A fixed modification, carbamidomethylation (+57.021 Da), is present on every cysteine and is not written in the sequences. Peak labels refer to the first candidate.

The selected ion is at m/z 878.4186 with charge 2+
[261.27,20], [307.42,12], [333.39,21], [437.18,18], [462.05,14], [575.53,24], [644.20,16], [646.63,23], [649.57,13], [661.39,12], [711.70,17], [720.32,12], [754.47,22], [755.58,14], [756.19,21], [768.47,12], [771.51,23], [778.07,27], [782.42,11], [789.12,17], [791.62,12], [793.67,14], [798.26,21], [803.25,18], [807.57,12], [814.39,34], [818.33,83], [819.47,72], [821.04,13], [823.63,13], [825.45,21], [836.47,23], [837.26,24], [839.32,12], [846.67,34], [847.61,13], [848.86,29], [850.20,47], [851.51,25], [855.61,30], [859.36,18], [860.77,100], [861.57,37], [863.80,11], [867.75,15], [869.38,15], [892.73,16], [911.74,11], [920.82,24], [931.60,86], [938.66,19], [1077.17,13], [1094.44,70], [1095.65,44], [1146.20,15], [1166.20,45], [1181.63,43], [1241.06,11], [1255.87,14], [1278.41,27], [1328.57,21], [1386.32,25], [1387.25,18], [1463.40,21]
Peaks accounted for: 333.39 is y3, 575.53 is y6, 646.63 is y7, 771.51 is y16(2+), 807.57 is b8-H2O, 818.33 is y9, 825.45 is b8, 869.38 is parent-H2O(2+), 931.60 is y10, 938.66 is b9, 1094.44 is y11, 1181.63 is b12, 1328.57 is y13
ID: VDGVGYAYLGDANGATGR [fairly confident, 90%]
Modified residues: none | Molecular formula: C75H114N22O27 | Monoisotopic mass: 1754.8224 Da | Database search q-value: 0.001 | Organism: Serendipita vermifera | Observed mass: 1754.823 Da | Residues the ladder does not order: V1-D2, G3-G5, Y6-A7, G10-D11, N13-A15, T16-R18

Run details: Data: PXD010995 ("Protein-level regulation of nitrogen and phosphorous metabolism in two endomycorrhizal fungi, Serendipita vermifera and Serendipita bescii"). The sample derives from Serendipita vermifera MAFF 305830. Fungal material lysed in SDS buffer, proteins TCA-precipitated, denatured, reduced and trypsin-digested; peptides analysed by two-dimensional LC-MS/MS on an LTQ Orbitrap. Experimental condition: method: 2D LC-MS/MS, LTQ Orbitrap. Digestion enzyme: trypsin. Expect fragment mass errors of up to 0.5 m/z.